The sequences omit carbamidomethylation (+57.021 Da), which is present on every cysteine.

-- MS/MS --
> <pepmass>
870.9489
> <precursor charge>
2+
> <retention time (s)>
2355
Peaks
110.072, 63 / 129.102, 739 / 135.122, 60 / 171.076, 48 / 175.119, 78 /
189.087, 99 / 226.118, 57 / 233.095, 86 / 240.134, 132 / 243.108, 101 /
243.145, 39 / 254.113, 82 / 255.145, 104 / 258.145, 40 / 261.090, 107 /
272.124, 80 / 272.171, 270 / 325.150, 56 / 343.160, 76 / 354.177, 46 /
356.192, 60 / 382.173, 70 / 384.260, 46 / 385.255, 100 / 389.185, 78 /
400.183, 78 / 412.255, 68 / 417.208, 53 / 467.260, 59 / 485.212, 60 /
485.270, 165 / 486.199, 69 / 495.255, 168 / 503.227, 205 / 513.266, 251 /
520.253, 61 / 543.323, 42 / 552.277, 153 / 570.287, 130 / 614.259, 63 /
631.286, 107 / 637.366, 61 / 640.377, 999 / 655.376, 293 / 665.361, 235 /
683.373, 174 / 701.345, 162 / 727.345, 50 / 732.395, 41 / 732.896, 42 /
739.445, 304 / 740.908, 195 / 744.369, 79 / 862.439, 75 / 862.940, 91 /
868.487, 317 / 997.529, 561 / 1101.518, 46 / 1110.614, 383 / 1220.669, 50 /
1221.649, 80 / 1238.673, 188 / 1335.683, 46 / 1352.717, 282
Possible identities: {"MEKNQLEEVPSALPR": 0.99}
Chemical formula: C74H125N21O25S | Precursor error: -2.5 ppm | Share of listed intensity explained: 61% | From protein: Prolargin (Prelp, Q9JK53) | Protein positions: 153-167 | Precursor neutral mass: 1739.883 Da | Termini: one end was not made by the enzyme | Residues the ladder does not order: M1-E2, S11-A12
Labelled peaks: y1 at 175.12, y2 at 272.17, y3 at 385.26, y5 at 543.32, y6 at 640.38, y7 at 739.45, y8 at 868.49, y9 at 997.53, y10 at 1110.61, y11 at 1238.67, y12 at 1352.72, y13++ at 740.91, b2 at 261.09, b3 at 389.19, b4 at 503.23, b5 at 631.29, b6 at 744.37, b9 at 1101.52, y2-NH3 at 255.15, y11-H2O at 1220.67, y11-NH3 at 1221.65, y12-NH3 at 1335.68, y13-NH3++ at 732.40, b4-H2O at 485.21, b4-NH3 at 486.20, b5-NH3 at 614.26, b6-NH3 at 727.35, a2 at 233.10, precursor-NH3++ at 862.44, int. EK-H2O at 240.13, int. NQ at 243.11, int. KN at 243.15, int. EK at 258.15, int. NQL at 356.19, y13-NH3++ isotope at 732.90, precursor-NH3++ isotope at 862.94

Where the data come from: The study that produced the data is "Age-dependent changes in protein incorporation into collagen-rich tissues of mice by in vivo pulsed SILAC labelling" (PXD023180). The sample comes from Mus musculus. Proteins were cut into peptides with trypsin. Method used for fragmentation: HCD.